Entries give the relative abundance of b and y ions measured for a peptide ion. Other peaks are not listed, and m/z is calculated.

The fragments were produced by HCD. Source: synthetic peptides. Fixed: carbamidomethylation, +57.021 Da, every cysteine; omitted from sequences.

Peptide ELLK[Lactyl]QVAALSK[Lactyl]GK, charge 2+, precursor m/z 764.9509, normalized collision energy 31
m/z 746.441 intensidad 999 <y7>
m/z 243.134 intensidad 860 <b2>
m/z 147.113 intensidad 840 <y1>
m/z 1173.684 intensidad 601 <y10>
m/z 845.509 intensidad 573 <y8>
m/z 491.282 intensidad 552 <y4>
m/z 675.404 intensidad 376 <y6>
m/z 973.568 intensidad 363 <y9>
m/z 404.250 intensidad 316 <y3>
m/z 604.366 intensidad 194 <y5>
m/z 587.346 intensidad 166 <y10++>
m/z 204.134 intensidad 153 <y2>
m/z 338.205 intensidad 131 <y6++>
m/z 1286.768 intensidad 106 <y11>
m/z 783.461 intensidad 48 <b6>
m/z 643.888 intensidad 25 <y11++>
m/z 700.430 intensidad 24 <y12++>

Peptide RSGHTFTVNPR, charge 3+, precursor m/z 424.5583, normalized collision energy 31
m/z 586.331 intensidad 999 <y5>
m/z 438.221 intensidad 618 <b4>
m/z 219.614 intensidad 518 <b4++>
m/z 270.138 intensidad 507 <b5++>
m/z 733.399 intensidad 475 <y6>
m/z 485.283 intensidad 451 <y4>
m/z 386.215 intensidad 286 <y3>
m/z 272.172 intensidad 257 <y2>
m/z 301.162 intensidad 170 <b3>
m/z 539.268 intensidad 164 <b5>
m/z 175.119 intensidad 161 <y1>
m/z 343.672 intensidad 104 <b6++>
m/z 834.447 intensidad 86 <y7>
m/z 394.196 intensidad 61 <b7++>
m/z 686.337 intensidad 28 <b6>
m/z 243.145 intensidad 26 <y4++>
m/z 367.203 intensidad 21 <y6++>
m/z 549.278 intensidad 16 <b10++>
m/z 244.140 intensidad 15 <b2>
m/z 787.385 intensidad 13 <b7>
m/z 293.669 intensidad 9 <y5++>
m/z 136.589 intensidad 9 <y2++>
m/z 886.453 intensidad 7 <b8>
m/z 1000.496 intensidad 5 <b9>
m/z 417.727 intensidad 4 <y7++>
m/z 443.730 intensidad 3 <b8++>

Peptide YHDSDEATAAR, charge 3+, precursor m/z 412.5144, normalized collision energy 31
m/z 175.119 intensidad 999 <y1>
m/z 418.241 intensidad 508 <y4>
m/z 317.193 intensidad 280 <y3>
m/z 246.156 intensidad 207 <y2>
m/z 489.278 intensidad 203 <y5>
m/z 301.130 intensidad 165 <b2>
m/z 159.100 intensidad 142 <y3++>
m/z 503.188 intensidad 126 <b4>
m/z 618.215 intensidad 119 <b5>
m/z 416.156 intensidad 112 <b3>
m/z 818.295 intensidad 105 <b7>
m/z 209.624 intensidad 52 <y4++>
m/z 410.693 intensidad 29 <y8++>
m/z 309.611 intensidad 23 <b5++>
m/z 468.207 intensidad 21 <y9++>
m/z 618.321 intensidad 16 <y6>
m/z 245.143 intensidad 15 <y5++>

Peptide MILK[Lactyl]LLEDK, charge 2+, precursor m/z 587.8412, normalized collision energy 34
m/z 930.551 intensidad 999 <y7>
m/z 617.350 intensidad 590 <y5>
m/z 817.467 intensidad 533 <y6>
m/z 504.266 intensidad 478 <y4>
m/z 245.132 intensidad 442 <b2>
m/z 262.140 intensidad 334 <y2>
m/z 391.182 intensidad 213 <y3>
m/z 147.113 intensidad 139 <y1>
m/z 1043.635 intensidad 133 <y8>
m/z 465.779 intensidad 63 <y7++>
m/z 358.216 intensidad 57 <b3>
m/z 558.332 intensidad 52 <b4>
m/z 671.416 intensidad 25 <b5>

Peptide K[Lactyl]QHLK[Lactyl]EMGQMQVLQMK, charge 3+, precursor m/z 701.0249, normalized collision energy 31
m/z 877.463 intensidad 999 <y7>
m/z 454.745 intensidad 924 <b6++>
m/z 746.423 intensidad 901 <y6>
m/z 908.484 intensidad 886 <b6>
m/z 519.296 intensidad 800 <y4>
m/z 618.364 intensidad 606 <y5>
m/z 390.224 intensidad 556 <b5++>
m/z 278.153 intensidad 493 <y2>
m/z 147.113 intensidad 436 <y1>
m/z 520.266 intensidad 426 <b7++>
m/z 579.325 intensidad 414 <b4>
m/z 1062.543 intensidad 404 <y9>
m/z 466.241 intensidad 391 <b3>
m/z 406.212 intensidad 375 <y3>
m/z 779.441 intensidad 373 <b5>
m/z 1096.546 intensidad 313 <b8>
m/z 548.776 intensidad 283 <b8++>
m/z 1224.604 intensidad 257 <b9>
m/z 329.182 intensidad 236 <b2>
m/z 1039.524 intensidad 234 <b7>
m/z 612.806 intensidad 221 <b9++>
m/z 678.326 intensidad 145 <b10++>
m/z 1193.584 intensidad 145 <y10>
m/z 1005.522 intensidad 120 <y8>
m/z 597.296 intensidad 79 <y10++>
m/z 742.355 intensidad 73 <b11++>
m/z 848.431 intensidad 64 <b13++>
m/z 439.235 intensidad 63 <y7++>
m/z 818.417 intensidad 59 <y13++>
m/z 503.265 intensidad 44 <y8++>
m/z 1322.627 intensidad 40 <y11>
m/z 791.889 intensidad 27 <b12++>
m/z 1355.645 intensidad 26 <b10>
m/z 1483.703 intensidad 12 <b11>
m/z 531.775 intensidad 10 <y9++>
m/z 1522.743 intensidad 10 <y12>
m/z 373.715 intensidad 7 <y6++>
m/z 912.461 intensidad 5 <b14++>

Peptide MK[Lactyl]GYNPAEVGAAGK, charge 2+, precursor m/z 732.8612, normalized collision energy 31
m/z 799.431 intensidad 999 <y9>
m/z 332.164 intensidad 654 <b2>
m/z 1133.559 intensidad 551 <y12>
m/z 389.185 intensidad 505 <b3>
m/z 403.230 intensidad 473 <y5>
m/z 913.474 intensidad 266 <y10>
m/z 502.298 intensidad 206 <y6>
m/z 204.134 intensidad 191 <y2>
m/z 275.171 intensidad 161 <y3>
m/z 631.341 intensidad 126 <y7>
m/z 552.249 intensidad 116 <b4>
m/z 666.292 intensidad 100 <b5>
m/z 1076.537 intensidad 91 <y11>
m/z 667.341 intensidad 90 <y13++>
m/z 147.113 intensidad 78 <y1>
m/z 346.208 intensidad 73 <y4>
m/z 702.378 intensidad 58 <y8>
m/z 482.216 intensidad 35 <b8++>
m/z 1333.675 intensidad 25 <y13>
m/z 400.219 intensidad 21 <y9++>
m/z 560.261 intensidad 18 <b10++>
m/z 417.694 intensidad 13 <b7++>
m/z 834.381 intensidad 13 <b7>
m/z 963.424 intensidad 9 <b8>
m/z 1062.492 intensidad 8 <b9>
m/z 531.750 intensidad 8 <b9++>
m/z 595.779 intensidad 6 <b11++>
m/z 1190.551 intensidad 6 <b11>

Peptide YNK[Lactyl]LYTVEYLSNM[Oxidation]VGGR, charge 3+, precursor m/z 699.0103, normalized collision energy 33
m/z 736.341 intensidad 999 <y7>
m/z 954.493 intensidad 787 <b7>
m/z 478.230 intensidad 499 <b3>
m/z 289.162 intensidad 387 <y3>
m/z 849.425 intensidad 336 <y8>
m/z 388.230 intensidad 286 <y4>
m/z 175.119 intensidad 256 <y1>
m/z 591.314 intensidad 236 <b4>
m/z 649.309 intensidad 229 <y6>
m/z 1012.488 intensidad 224 <y9>
m/z 855.425 intensidad 161 <b6>
m/z 1141.531 intensidad 151 <y10>
m/z 754.377 intensidad 139 <b5>
m/z 535.266 intensidad 130 <y5>
m/z 1083.536 intensidad 96 <b8>
m/z 232.140 intensidad 74 <y2>
m/z 278.114 intensidad 63 <b2>
m/z 477.750 intensidad 48 <b7++>
m/z 966.480 intensidad 40 <y16++>
m/z 425.216 intensidad 37 <y8++>
m/z 368.674 intensidad 36 <y7++>
m/z 325.158 intensidad 35 <y6++>
m/z 428.216 intensidad 28 <b6++>